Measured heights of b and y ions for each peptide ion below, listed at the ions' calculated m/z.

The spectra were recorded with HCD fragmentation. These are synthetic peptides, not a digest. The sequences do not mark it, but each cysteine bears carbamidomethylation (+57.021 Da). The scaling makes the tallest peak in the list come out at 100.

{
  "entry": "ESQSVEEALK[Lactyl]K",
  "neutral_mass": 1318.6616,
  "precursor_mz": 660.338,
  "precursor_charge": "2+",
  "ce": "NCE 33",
  "peaks": [[147.11, 24, "y1"], [217.08, 5, "b2"], [345.14, 6, "b3"], [347.23, 69, "y2"], [432.17, 5, "b4"], [444.76, 2, "y7(2+)"], [460.31, 26, "y3"], [531.35, 33, "y4"], [552.30, 1, "y9(2+)"], [660.39, 30, "y5"], [789.44, 100, "y6"], [888.50, 40, "y7"], [975.54, 71, "y8"], [1103.59, 6, "y9"], [1190.63, 3, "y10"]]
}

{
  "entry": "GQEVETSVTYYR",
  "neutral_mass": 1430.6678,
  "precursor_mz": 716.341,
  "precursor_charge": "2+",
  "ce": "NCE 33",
  "peaks": [[175.12, 11, "y1"], [186.09, 62, "b2"], [315.13, 45, "b3"], [338.18, 8, "y2"], [414.20, 16, "b4"], [501.25, 10, "y3"], [543.24, 1, "b5"], [602.29, 26, "y4"], [701.36, 16, "y5"], [788.39, 37, "y6"], [889.44, 66, "y7"], [1018.48, 100, "y8"], [1117.55, 50, "y9"], [1246.59, 43, "y10"]]
}

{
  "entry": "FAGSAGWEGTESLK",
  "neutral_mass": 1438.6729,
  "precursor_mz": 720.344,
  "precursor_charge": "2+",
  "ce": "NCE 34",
  "peaks": [[147.11, 29, "y1"], [219.11, 77, "b2"], [260.20, 11, "y2"], [276.13, 27, "b3"], [347.23, 29, "y3"], [363.17, 9, "b4"], [434.20, 4, "b5"], [476.27, 15, "y4"], [577.32, 10, "y5"], [634.34, 72, "y6"], [763.38, 64, "y7"], [949.46, 31, "y8"], [1006.48, 100, "y9"], [1077.52, 45, "y10"], [1164.55, 17, "y11"], [1221.57, 62, "y12"], [1292.61, 13, "y13"]]
}

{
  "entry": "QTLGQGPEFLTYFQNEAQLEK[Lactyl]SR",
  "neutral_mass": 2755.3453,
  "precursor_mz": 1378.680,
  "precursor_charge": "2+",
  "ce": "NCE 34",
  "peaks": [[175.12, 80, "y1"], [230.11, 29, "b2"], [262.15, 29, "y2"], [400.22, 29, "b4"], [462.27, 47, "y3"], [528.28, 18, "b5"], [591.31, 54, "y4"], [704.39, 39, "y5"], [832.45, 44, "y6"], [903.49, 44, "y7"], [1146.57, 50, "y9"], [1274.63, 60, "y10"], [1421.70, 100, "y11"], [1584.77, 78, "y12"], [1685.81, 99, "y13"], [1798.90, 29, "y14"]]
}

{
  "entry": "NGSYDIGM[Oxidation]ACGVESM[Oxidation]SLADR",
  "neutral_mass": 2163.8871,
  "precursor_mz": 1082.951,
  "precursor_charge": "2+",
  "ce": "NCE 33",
  "peaks": [[175.12, 100, "y1"], [290.15, 16, "y2"], [361.18, 47, "y3"], [795.37, 19, "y7"], [924.41, 60, "y8"], [1080.50, 35, "y10"]]
}

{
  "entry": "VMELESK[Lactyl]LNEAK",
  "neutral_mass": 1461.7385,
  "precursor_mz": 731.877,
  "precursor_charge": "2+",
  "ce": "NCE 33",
  "peaks": [[147.11, 100, "y1"], [218.15, 57, "y2"], [231.12, 70, "b2"], [360.16, 55, "b3"], [461.24, 46, "y4"], [473.24, 53, "b4"], [574.32, 41, "y5"], [602.29, 55, "b5"], [682.34, 24, "y11(2+)"], [774.44, 21, "y6"], [861.47, 54, "y7"], [990.51, 74, "y8"], [1103.59, 75, "y9"], [1232.64, 63, "y10"], [1363.68, 8, "y11"]]
}

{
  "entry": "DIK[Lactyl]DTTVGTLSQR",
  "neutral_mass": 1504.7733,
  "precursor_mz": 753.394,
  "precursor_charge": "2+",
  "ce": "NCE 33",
  "peaks": [[175.12, 32, "y1"], [229.12, 15, "b2"], [303.18, 7, "y2"], [390.21, 18, "y3"], [429.23, 32, "b3"], [502.25, 10, "b9(2+)"], [503.29, 13, "y4"], [544.26, 8, "b4"], [558.79, 14, "b10(2+)"], [604.34, 9, "y5"], [639.34, 7, "y11(2+)"], [645.31, 2, "b5"], [661.36, 100, "y6"], [666.34, 2, "b12(2+)"], [760.43, 43, "y7"], [861.48, 44, "y8"], [962.53, 50, "y9"], [1003.49, 26, "b9"], [1077.55, 93, "y10"], [1116.58, 12, "b10"], [1277.67, 23, "y11"]]
}

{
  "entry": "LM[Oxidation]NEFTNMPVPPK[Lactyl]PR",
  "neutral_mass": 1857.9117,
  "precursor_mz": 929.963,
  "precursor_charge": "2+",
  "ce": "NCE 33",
  "peaks": [[175.12, 35, "y1"], [261.13, 7, "b2"], [272.17, 21, "y2"], [569.34, 10, "y4"], [666.39, 100, "y5"], [862.51, 48, "y7"], [1484.76, 19, "y12"]]
}

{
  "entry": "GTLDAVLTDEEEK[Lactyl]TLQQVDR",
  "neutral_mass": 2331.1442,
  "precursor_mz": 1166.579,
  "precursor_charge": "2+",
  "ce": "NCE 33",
  "peaks": [[159.08, 22, "b2"], [175.12, 100, "y1"], [458.22, 24, "b5"], [517.27, 32, "y4"], [557.29, 23, "b6"], [645.33, 39, "y5"], [859.46, 23, "y7"], [1059.58, 36, "y8"], [1188.62, 40, "y9"], [1317.66, 35, "y10"], [1446.71, 51, "y11"], [1561.73, 42, "y12"], [1662.78, 83, "y13"], [1775.87, 86, "y14"]]
}

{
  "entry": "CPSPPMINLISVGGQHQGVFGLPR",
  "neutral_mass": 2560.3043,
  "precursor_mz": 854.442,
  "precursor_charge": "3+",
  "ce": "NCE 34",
  "peaks": [[175.12, 14, "y1"], [258.09, 40, "b2"], [272.17, 28, "y2"], [345.12, 100, "b3"], [385.26, 4, "y3"], [442.18, 7, "b4"], [442.28, 16, "y4"], [505.78, 19, "y9(2+)"], [539.23, 1, "b5"], [589.35, 23, "y5"], [598.32, 4, "y11(2+)"], [626.83, 14, "y12(2+)"], [670.27, 6, "b6"], [676.37, 11, "y13(2+)"], [688.41, 6, "y6"], [719.88, 18, "y14(2+)"], [745.44, 54, "y7"], [776.42, 12, "y15(2+)"], [783.35, 6, "b7"], [832.97, 8, "y16(2+)"], [873.49, 41, "y8"], [889.99, 16, "y17(2+)"], [897.40, 12, "b8"], [946.53, 8, "y18(2+)"], [1010.55, 28, "y9"], [1012.05, 5, "y19(2+)"], [1060.58, 28, "y20(2+)"], [1109.10, 67, "y21(2+)"], [1123.56, 2, "b10"], [1138.61, 8, "y10"], [1152.62, 6, "y22(2+)"], [1195.63, 17, "y11"], [1252.65, 74, "y12"], [1351.72, 19, "y13"], [1438.76, 72, "y14"], [1551.84, 27, "y15"], [1664.92, 4, "y16"], [1778.97, 10, "y17"], [1892.05, 2, "y18"]]
}

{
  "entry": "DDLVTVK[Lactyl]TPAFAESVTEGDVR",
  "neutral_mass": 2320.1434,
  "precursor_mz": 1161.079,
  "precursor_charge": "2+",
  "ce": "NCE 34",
  "peaks": [[175.12, 14, "y1"], [231.06, 11, "b2"], [274.19, 61, "y2"], [344.15, 34, "b3"], [389.21, 4, "y3"], [443.21, 12, "b4"], [446.24, 12, "y4"], [544.26, 8, "b5"], [643.33, 4, "b6"], [676.33, 6, "y6"], [862.43, 13, "y8"], [991.47, 6, "y9"], [1062.51, 10, "y10"], [1209.57, 8, "y11"], [1280.61, 5, "y12"], [1377.66, 100, "y13"], [1478.71, 31, "y14"], [1678.83, 29, "y15"], [1777.90, 5, "y16"], [1878.94, 8, "y17"]]
}